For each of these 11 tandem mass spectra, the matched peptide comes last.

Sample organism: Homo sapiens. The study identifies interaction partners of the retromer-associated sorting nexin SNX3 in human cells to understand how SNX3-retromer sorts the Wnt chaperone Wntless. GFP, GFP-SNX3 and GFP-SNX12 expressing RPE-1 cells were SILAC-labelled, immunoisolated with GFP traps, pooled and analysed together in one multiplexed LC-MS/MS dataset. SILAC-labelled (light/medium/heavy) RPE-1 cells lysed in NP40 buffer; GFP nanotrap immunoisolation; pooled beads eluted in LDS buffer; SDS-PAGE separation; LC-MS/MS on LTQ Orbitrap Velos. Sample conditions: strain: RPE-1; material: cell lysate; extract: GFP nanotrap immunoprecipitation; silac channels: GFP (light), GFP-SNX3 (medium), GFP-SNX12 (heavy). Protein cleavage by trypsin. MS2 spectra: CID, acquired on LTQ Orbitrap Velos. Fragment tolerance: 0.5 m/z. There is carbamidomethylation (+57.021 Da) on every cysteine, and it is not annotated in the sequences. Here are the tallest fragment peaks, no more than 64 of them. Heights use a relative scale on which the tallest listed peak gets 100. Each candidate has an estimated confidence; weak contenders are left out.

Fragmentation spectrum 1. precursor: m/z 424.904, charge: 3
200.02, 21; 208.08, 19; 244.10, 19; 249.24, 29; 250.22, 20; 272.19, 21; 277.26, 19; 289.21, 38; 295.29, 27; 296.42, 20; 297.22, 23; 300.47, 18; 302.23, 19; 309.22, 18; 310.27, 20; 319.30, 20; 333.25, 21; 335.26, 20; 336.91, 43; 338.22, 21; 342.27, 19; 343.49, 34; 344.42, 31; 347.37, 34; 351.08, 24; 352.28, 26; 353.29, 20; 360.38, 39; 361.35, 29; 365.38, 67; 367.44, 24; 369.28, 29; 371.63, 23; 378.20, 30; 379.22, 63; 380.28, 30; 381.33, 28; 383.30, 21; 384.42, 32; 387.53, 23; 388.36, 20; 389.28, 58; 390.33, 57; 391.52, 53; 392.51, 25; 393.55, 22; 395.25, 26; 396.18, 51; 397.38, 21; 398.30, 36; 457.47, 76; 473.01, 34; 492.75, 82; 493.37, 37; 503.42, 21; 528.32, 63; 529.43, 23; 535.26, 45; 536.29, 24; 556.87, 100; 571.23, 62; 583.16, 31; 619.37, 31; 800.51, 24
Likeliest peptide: CGAALAGHQLIR(+6)
How sure: confident, 99%
Monoisotopic mass: 1271.6864 Da
Protein match: DNA-dependent protein kinase catalytic subunit (PRKDC, P78527)
Position in protein: 25-36
Fragment annotation:
- 200.02: b2-H2O
- 289.21: b3
- 336.91: y5^2
- 365.38: y6^2
- 389.28: y3-H2O
- 457.47: y8^2
- 492.75: y9^2
- 528.32: y10^2
- 535.26: y4
- 556.87: y11^2
- 800.51: y7

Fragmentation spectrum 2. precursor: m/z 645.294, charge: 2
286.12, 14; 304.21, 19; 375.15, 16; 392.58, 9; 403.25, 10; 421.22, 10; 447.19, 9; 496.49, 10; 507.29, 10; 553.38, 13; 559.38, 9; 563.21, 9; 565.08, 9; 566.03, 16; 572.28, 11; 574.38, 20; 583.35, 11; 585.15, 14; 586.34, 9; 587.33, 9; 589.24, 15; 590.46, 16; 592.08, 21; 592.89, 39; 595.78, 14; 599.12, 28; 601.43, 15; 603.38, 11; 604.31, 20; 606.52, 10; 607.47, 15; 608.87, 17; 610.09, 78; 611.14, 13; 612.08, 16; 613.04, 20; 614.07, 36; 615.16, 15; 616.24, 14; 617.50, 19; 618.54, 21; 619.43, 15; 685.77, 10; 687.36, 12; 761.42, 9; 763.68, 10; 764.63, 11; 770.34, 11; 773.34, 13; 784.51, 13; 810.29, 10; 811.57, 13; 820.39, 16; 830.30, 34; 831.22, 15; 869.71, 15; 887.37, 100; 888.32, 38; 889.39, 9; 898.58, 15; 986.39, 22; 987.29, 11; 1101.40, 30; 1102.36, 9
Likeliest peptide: TSDVGGYYYEK(+8)
How sure: confident, 99%
Monoisotopic mass: 1288.5703 Da
Protein match: Microtubule-associated protein 1B (MAP1B, P46821)
Position in protein: 1898-1908
Fragment annotation:
- 286.12: b3-H2O
- 375.15: a4
- 403.25: b4
- 447.19: y3
- 610.09: y4
- 611.14: y4 isotope
- 773.34: y5
- 830.30: y6
- 831.22: y6 isotope
- 887.37: y7
- 888.32: y7 isotope
- 986.39: y8
- 987.29: y8 isotope
- 1101.40: y9
- 1102.36: y9 isotope

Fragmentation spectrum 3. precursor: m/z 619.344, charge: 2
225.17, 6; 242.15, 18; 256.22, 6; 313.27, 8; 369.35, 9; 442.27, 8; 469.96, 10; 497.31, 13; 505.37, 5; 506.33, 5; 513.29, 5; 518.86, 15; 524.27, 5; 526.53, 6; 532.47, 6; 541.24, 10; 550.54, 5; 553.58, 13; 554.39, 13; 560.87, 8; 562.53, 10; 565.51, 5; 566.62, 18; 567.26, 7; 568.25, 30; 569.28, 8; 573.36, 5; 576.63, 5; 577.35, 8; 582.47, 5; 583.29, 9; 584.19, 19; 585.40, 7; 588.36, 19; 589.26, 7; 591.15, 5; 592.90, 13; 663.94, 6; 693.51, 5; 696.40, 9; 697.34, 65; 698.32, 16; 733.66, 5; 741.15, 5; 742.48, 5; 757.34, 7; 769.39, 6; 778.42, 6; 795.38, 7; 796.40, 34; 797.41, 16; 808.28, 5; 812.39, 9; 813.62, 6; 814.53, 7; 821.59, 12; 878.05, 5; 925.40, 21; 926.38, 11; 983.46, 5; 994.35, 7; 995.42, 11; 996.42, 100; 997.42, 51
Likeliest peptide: IQAEVEAQLAR(+10)
How sure: confident, 99%
Monoisotopic mass: 1236.6702 Da
Protein match: Unconventional myosin-VI (MYO6, Q9UM54)
Position in protein: 981-991
Fragment annotation:
- 225.17: b2-NH3
- 242.15: b2
- 256.22: y2
- 313.27: b3
- 442.27: b4
- 497.31: y4
- 513.29: a5
- 524.27: b5-NH3
- 541.24: b5
- 568.25: y5
- 569.28: y5 isotope
- 697.34: y6
- 698.32: y6 isotope
- 778.42: y7-H2O
- 796.40: y7
- 797.41: y7 isotope
- 925.40: y8
- 926.38: y8 isotope
- 996.42: y9
- 997.42: y9 isotope

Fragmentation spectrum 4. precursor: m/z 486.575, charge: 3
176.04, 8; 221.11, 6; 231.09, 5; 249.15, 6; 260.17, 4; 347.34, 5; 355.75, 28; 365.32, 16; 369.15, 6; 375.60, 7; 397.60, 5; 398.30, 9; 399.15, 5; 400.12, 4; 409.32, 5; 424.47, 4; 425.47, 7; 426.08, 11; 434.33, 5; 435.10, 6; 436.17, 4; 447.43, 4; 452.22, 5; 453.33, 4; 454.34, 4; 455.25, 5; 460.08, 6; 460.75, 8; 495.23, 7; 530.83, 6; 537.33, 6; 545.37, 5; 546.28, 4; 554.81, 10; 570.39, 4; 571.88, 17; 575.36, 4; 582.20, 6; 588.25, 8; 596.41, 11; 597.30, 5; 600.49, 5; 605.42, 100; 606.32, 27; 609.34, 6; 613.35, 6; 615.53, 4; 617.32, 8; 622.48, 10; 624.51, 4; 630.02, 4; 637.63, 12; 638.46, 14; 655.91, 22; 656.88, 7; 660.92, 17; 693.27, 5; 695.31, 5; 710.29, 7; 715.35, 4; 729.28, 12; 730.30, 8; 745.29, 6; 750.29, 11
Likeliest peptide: FTTEIHPSCVTR(+10)
How sure: confident, 99%
Monoisotopic mass: 1456.7008 Da
Protein match: Ephrin type-A receptor 2 (EPHA2, P29317)
Position in protein: 604-615
Fragment annotation:
- 221.11: a2
- 249.15: b2
- 365.32: y6^2 or b6^2
- 545.37: y4
- 554.81: y9^2
- 596.41: y10-H2O^2
- 605.42: y10^2
- 637.63: b11^2
- 655.91: y11^2
- 729.28: y6 or b6

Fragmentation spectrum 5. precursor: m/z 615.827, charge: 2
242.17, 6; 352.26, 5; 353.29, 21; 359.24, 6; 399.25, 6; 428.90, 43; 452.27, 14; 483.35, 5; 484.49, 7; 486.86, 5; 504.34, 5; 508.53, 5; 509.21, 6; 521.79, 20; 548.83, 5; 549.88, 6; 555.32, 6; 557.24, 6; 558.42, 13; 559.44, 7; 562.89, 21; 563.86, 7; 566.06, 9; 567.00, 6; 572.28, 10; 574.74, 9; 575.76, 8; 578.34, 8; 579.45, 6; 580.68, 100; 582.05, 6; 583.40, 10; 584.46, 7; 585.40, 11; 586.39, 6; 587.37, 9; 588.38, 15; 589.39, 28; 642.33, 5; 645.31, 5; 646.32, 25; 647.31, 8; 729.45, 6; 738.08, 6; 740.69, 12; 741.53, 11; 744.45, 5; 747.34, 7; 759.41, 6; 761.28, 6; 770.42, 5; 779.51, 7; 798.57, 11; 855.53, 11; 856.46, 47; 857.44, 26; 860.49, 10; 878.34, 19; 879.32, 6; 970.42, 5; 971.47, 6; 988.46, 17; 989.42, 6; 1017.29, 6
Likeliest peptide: STGEPLGHVPAR(+10)
How sure: confident, 99%
Monoisotopic mass: 1229.6392 Da
Protein match: Lipoma-preferred partner (LPP, Q93052)
Position in protein: 11-22
Fragment annotation:
- 353.29: y3
- 428.90: y8^2
- 452.27: y4
- 521.79: y10^2
- 572.28: y5-NH3 or y11^2
- 585.40: b6
- 589.39: y5
- 642.33: b7
- 646.32: y6
- 647.31: y6 isotope
- 759.41: y7
- 761.28: b8-H2O
- 779.51: b8
- 856.46: y8
- 857.44: y8 isotope
- 860.49: b9-H2O
- 878.34: b9
- 879.32: b9 isotope

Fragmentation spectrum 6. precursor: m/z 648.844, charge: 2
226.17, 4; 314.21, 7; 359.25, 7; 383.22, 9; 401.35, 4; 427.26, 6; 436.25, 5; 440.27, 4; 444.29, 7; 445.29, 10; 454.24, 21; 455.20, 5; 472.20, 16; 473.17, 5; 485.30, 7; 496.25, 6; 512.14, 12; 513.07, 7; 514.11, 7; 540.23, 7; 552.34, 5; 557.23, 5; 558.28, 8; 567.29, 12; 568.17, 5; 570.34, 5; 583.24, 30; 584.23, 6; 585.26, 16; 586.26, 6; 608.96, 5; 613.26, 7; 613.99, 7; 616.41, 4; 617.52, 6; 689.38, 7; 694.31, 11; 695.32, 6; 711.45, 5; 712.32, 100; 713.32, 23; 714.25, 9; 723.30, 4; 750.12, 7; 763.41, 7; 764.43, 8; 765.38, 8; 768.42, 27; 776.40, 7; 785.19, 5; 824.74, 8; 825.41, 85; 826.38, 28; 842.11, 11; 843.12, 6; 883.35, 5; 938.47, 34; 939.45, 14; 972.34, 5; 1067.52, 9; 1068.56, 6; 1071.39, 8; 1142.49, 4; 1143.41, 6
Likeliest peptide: ASAELIEEEVAK(+8)
How sure: confident, 99%
Monoisotopic mass: 1295.6700 Da
Protein match: Histidine--tRNA ligase, cytoplasmic (HARS1, P12081)
Position in protein: 26-37
Fragment annotation:
- 226.17: y2
- 359.25: b4
- 436.25: y4-H2O
- 444.29: a5
- 454.24: y4
- 472.20: b5
- 473.17: b5 isotope
- 567.29: b6-H2O
- 568.17: b6-H2O isotope
- 583.24: y5
- 584.23: y5 isotope
- 585.26: b6
- 586.26: b6 isotope
- 613.26: y11^2
- 694.31: y6-H2O
- 712.32: y6
- 713.32: y6 isotope
- 825.41: y7
- 826.38: y7 isotope
- 938.47: y8
- 939.45: y8 isotope
- 972.34: b9
- 1067.52: y9
- 1068.56: y9 isotope
- 1071.39: b10
- 1142.49: b11

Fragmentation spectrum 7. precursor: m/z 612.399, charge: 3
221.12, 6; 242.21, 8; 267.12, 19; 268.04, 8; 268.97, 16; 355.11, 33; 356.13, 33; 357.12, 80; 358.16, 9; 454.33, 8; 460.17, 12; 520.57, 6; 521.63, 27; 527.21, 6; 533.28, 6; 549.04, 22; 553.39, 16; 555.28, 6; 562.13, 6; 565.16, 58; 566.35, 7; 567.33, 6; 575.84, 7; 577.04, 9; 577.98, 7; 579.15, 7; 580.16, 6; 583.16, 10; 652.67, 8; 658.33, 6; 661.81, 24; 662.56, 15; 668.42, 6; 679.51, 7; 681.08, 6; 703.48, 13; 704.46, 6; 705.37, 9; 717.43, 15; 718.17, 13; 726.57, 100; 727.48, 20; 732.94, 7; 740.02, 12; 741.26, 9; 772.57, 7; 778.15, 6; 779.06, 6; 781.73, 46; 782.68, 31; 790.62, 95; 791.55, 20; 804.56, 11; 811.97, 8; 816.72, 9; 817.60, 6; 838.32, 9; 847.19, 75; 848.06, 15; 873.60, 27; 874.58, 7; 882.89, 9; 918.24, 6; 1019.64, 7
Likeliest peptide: AALQELLSK(+8)GLIK(+8)LVSK(+8)
How sure: confident, 99%
Monoisotopic mass: 1834.1718 Da
Protein match: Small ribosomal subunit protein eS25 (RPS25, P62851)
Position in protein: 86-102
Fragment annotation:
- 242.21: y2
- 454.33: y4
- 549.04: y10^2
- 565.16: y15^3
- 661.81: y12^2
- 703.48: y6
- 704.46: y6 isotope
- 717.43: y13-H2O^2
- 726.57: y13^2
- 781.73: y14-H2O^2
- 790.62: y14^2
- 816.72: y7
- 847.19: y15^2
- 873.60: y8
- 874.58: y8 isotope
- 882.89: y16^2
- 1019.64: b10

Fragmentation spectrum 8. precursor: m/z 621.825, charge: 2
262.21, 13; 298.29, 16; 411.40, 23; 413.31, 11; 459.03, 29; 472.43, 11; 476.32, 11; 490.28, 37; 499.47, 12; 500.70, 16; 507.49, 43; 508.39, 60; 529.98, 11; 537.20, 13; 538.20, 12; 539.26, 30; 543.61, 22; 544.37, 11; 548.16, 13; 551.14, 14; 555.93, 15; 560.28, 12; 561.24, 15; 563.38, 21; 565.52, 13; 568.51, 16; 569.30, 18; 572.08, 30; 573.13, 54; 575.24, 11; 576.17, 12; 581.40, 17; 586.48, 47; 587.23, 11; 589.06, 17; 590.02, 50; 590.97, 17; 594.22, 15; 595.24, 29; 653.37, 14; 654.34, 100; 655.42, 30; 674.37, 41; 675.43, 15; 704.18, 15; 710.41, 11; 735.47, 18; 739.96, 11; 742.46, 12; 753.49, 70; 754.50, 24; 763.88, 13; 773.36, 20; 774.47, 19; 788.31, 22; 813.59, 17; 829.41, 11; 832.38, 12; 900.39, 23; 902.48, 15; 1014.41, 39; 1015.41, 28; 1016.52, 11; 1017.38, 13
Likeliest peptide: VENM(ox)VDQLLR(+10)
How sure: confident, 99%
Monoisotopic mass: 1241.6313 Da
Protein match: Isoleucine--tRNA ligase, cytoplasmic (IARS1, P41252)
Position in protein: 419-428
Fragment annotation:
- 298.29: y2
- 411.40: y3
- 490.28: b4
- 539.26: y4
- 572.08: y9^2 or b5-NH3
- 589.06: b5
- 654.34: y5
- 655.42: y5 isotope
- 704.18: b6
- 753.49: y6
- 754.50: y6 isotope
- 832.38: b7
- 900.39: y7
- 1014.41: y8
- 1015.41: y8 isotope

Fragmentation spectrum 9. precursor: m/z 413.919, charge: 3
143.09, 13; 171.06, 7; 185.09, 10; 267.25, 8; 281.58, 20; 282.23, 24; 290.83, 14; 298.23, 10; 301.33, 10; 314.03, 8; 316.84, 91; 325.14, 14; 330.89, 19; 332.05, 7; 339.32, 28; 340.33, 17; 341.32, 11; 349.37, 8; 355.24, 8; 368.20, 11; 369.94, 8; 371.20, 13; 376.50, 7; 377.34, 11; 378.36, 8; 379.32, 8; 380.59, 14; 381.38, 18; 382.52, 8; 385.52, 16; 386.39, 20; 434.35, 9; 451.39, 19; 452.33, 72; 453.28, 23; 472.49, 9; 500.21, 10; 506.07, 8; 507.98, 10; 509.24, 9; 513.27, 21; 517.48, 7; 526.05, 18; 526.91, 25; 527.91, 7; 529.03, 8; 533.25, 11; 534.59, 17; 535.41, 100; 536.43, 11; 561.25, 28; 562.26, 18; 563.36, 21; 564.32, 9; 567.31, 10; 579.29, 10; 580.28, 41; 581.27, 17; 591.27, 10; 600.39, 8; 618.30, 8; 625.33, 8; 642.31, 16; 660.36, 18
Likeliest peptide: GIK(+4)EEVQLTSK(+4)
How sure: confident, 98%
Monoisotopic mass: 1238.7322 Da
Protein match: Stalled ribosome sensor GCN1 (GCN1, Q92616)
Position in protein: 819-829
Fragment annotation:
- 171.06: b2
- 290.83: y5^2
- 330.89: b6^2
- 339.32: y3
- 451.39: b8^2
- 452.33: y4
- 453.28: y4 isotope
- 535.41: y9^2
- 561.25: b5
- 580.28: y5
- 581.27: y5 isotope
- 660.36: b6

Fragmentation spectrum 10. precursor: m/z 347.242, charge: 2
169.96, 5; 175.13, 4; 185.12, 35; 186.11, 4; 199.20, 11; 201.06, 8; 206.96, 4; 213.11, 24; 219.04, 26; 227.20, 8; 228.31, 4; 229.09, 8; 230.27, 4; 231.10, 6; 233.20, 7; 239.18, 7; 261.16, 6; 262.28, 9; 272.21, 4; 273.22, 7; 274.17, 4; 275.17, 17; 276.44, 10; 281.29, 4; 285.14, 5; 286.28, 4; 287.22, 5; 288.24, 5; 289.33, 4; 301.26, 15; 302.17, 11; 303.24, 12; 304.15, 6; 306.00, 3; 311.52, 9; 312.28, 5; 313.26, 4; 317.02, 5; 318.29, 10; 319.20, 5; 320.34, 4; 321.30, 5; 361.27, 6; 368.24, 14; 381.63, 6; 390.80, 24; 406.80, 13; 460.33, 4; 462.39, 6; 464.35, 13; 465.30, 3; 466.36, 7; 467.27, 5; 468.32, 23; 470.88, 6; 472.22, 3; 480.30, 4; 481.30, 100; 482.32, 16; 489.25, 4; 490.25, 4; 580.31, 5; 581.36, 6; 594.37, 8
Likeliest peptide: VLIGVGK(+8)
How sure: confident, 99%
Monoisotopic mass: 692.4676 Da
Protein match: Splicing factor 3B subunit 3 (SF3B3, Q15393)
Position in protein: 959-965
Fragment annotation:
- 185.12: a2
- 213.11: b2
- 368.24: y4
- 464.35: b5-H2O
- 465.30: b5-H2O isotope
- 481.30: y5
- 594.37: y6

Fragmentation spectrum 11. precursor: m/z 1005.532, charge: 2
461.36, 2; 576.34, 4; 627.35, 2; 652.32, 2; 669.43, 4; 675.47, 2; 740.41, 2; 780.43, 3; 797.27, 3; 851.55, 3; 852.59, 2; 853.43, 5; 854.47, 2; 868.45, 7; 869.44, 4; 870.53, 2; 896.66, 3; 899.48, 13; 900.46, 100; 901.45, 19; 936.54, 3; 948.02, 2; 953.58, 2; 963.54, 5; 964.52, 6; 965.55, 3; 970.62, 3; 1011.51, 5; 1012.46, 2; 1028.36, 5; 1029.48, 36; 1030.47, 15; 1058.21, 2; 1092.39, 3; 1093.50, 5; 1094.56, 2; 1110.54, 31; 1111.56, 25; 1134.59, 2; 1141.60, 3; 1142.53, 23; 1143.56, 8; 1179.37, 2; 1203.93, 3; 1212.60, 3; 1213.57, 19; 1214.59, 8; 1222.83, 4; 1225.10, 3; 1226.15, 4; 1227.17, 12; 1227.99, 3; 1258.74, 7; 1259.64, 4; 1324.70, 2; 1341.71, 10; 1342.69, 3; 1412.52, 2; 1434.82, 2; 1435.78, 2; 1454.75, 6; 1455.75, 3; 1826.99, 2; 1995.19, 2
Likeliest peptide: AQQEVLQALEPQVDYLR(+10)
How sure: confident, 99%
Monoisotopic mass: 2009.0457 Da
Protein match: Microtubule-actin cross-linking factor 1, isoforms 1/2/3/4/5 (MACF1, Q9UPN3)
Position in protein: 5059-5075
Fragment annotation:
- 576.34: y4
- 652.32: b6-NH3
- 669.43: b6
- 780.43: b7-NH3
- 797.27: b7
- 868.45: b8
- 869.44: b8 isotope
- 900.46: y7
- 901.45: y7 isotope
- 953.58: a9
- 963.54: b9-H2O
- 964.52: b9-NH3
- 965.55: b9-NH3 isotope
- 1011.51: y8-H2O
- 1029.48: y8
- 1030.47: y8 isotope
- 1092.39: b10-H2O
- 1093.50: b10-NH3
- 1094.56: b10-NH3 isotope
- 1110.54: b10
- 1111.56: b10 isotope
- 1142.53: y9
- 1143.56: y9 isotope
- 1213.57: y10
- 1214.59: y10 isotope
- 1324.70: y11-NH3
- 1341.71: y11
- 1342.69: y11 isotope
- 1434.82: b13
- 1435.78: b13 isotope
- 1454.75: y12
- 1455.75: y12 isotope